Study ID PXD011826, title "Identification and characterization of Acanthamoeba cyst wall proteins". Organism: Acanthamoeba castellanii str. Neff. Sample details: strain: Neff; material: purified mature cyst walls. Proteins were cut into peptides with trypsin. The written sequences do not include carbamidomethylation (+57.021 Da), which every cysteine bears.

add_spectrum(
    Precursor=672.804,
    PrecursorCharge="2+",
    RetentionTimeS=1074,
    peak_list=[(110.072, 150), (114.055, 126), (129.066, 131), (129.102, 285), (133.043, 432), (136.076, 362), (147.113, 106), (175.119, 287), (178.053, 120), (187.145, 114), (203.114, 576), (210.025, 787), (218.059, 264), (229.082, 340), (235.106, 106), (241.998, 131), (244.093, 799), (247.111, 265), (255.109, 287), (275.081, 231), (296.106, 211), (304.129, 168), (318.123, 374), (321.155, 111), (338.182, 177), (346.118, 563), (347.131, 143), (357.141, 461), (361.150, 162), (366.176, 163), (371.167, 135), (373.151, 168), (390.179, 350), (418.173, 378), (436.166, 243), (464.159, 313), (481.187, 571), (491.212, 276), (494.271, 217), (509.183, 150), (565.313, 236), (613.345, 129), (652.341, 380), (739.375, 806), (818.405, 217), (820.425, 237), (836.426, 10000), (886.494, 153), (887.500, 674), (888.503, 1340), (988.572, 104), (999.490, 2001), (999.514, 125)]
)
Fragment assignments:
* 129.066 = b(2)+
* 133.043 = C(cam) immonium
* 136.076 = Y immonium
* 175.119 = y(1)+
* 218.059 = int GC
* 275.081 = int GGC
* 318.123 = a(4)+
* 321.155 = y(2)-NH3+
* 338.182 = y(2)+
* 346.118 = b(4)+
* 481.187 = a(5)+
* 494.271 = y(4)+
* 509.183 = b(5)+
* 565.313 = y(5)+
* 652.341 = y(6)+
* 739.375 = y(7)+
* 836.426 = y(8)+
* 999.490 = y(9)+
Rank 1: AGGCYPSSAGVYR
Match confidence: 99%
Molecular formula: C57H85N17O19S
Calculated monoisotopic mass: 1343.5928 Da
Matched intensity: 63%
Bonds covered: 9 of 12
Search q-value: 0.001
Source protein: Uncharacterized protein (ACA1_074730, L8HHH3)
Protein's organism: Acanthamoeba castellanii
Observed mass: 1343.593 Da
Peptide ends: one end was not made by the enzyme